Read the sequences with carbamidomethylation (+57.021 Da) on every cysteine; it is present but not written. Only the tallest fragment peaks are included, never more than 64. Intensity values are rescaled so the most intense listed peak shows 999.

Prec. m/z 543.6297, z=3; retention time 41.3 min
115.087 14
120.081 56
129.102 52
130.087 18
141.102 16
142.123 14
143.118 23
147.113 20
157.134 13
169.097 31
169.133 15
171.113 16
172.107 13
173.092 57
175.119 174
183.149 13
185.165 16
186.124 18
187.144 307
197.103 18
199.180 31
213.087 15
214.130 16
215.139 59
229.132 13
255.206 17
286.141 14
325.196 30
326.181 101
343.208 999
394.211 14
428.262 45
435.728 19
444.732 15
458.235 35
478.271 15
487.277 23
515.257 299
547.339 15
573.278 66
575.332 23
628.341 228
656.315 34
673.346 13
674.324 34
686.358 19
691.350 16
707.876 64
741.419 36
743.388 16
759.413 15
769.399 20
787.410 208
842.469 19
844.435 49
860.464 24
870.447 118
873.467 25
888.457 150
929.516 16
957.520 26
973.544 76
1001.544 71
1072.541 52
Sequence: TLGRFPDTLLGDPAR, probability 99%
Modified residues: none
Molecular formula: C72H117N21O22
Calculated mass: 1627.8682 Da
Precursor error: -0.6 ppm
Matched intensity: 82%
Backbone bonds with an ion: 10 of 14
Measured neutral mass: 1627.867 Da
Peak labels: 343.208 (y3) | 187.144 (a2) | 515.257 (y5) | 628.341 (y6) | 787.410 (b7) | 175.119 (y1) | 888.457 (b8) | 870.447 (b8-18) | 326.181 (y3-17) | 973.544 (a9) | 1001.544 (b9) | 707.876 (y13^2) | 215.139 (b2) | 120.081 (imm(F)) | 428.262 (b4) | 741.419 (y7) | 458.235 (y4) | 169.097 (int(PA)) | 325.196 (y3-18) | 860.464 (a8) | 143.118 (int(LG-28)) | 575.332 (b5) | 769.399 (b7-18) | 842.469 (y8) | 435.728 (b8-18^2) | 214.130 (int(GR)) | 171.113 (int(LG)) | 141.102 (int(PA-28)) | 213.087 (int(PD)) | 547.339 (a5) | 444.732 (b8^2) | 759.413 (a7) | 286.141 (int(LGD)) | 394.211 (b7^2) | 172.107 (y3^2) | 229.132 (y2-17)

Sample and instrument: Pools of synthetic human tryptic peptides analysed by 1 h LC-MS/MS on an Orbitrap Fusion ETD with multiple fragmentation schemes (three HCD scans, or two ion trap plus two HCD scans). The sample: run type: standard. Fragmentation = HCD. These are synthetic peptides, not a digest.